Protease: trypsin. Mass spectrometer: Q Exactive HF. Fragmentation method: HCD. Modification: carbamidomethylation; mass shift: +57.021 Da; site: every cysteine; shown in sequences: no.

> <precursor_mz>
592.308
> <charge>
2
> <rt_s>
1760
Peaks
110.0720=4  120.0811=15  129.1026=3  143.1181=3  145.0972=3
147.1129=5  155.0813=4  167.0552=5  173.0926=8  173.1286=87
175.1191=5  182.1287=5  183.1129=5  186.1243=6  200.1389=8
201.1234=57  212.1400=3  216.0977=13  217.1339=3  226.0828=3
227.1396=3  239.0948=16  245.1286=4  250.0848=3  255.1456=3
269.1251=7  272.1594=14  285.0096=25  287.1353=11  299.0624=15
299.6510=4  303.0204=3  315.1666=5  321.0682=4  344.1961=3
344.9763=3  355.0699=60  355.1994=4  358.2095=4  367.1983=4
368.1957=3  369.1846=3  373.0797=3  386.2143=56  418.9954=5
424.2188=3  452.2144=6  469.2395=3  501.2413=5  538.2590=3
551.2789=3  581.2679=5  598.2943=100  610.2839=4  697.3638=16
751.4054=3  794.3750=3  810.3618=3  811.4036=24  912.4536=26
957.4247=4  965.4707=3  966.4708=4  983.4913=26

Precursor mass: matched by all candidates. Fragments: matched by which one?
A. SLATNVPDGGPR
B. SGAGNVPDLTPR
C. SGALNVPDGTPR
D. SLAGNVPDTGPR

A
Looking at matched b and y ions, we get 10 for A, 4 for B, 4 for C and 5 for D.

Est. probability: 99%
Peak identities: 145.10 [int(AT-CO)], 155.08 [int(GP)], 173.09 [int(AT)], 173.13 [a2], 175.12 [y1], 183.11 [b2-H2O], 201.12 [b2], 216.10 [int(TN)], 255.15 [y2-NH3], 269.13 [int(ATN-H2O)], 272.16 [b3], 287.14 [int(ATN)], 299.65 [y6(2+)], 315.17 [int(TNV)], 355.20 [b4-H2O], 369.18 [y4-NH3], 386.21 [y4], 469.24 [b5-H2O], 501.24 [y5], 581.27 [y6-NH3], 598.29 [y6], 697.36 [y7], 794.38 [y8-NH3], 811.40 [y8], 965.47 [y10-H2O], 966.47 [y10-NH3], 983.49 [y10]